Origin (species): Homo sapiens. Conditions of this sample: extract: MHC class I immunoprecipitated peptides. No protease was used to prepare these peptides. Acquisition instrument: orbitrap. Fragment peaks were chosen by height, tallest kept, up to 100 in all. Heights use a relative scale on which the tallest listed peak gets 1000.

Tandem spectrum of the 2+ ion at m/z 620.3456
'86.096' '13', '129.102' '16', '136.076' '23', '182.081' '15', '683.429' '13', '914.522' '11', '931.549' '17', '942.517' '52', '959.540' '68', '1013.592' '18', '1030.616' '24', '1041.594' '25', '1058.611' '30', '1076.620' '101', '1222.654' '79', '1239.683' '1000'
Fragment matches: {"y1 +Y": 182.081, "b5": 683.429, "b7 +FE": 959.540, "b8 +V": 1058.611, "b7-NH3": 942.517, "b8-NH3": 1041.594, "a7": 931.549, "a8": 1030.616, "precursor": 1239.683, "immonium L/I": 86.096, "immonium Y": 136.076}
Suggested sequence: KLRREFEVY
P(correct): 90%
Modified residues: none | Elemental formula: C57H90N16O15 | Theoretical neutral mass: 1238.6772 Da | Precursor error: -0.4 ppm | Intensity explained: 85% | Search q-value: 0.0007 | Protein match: U1 small nuclear ribonucleoprotein 70 kDa (SNRNP70, P08621) | Neutral mass: 1238.677 Da | Stretches of unproven order: K1-E5, F6-E7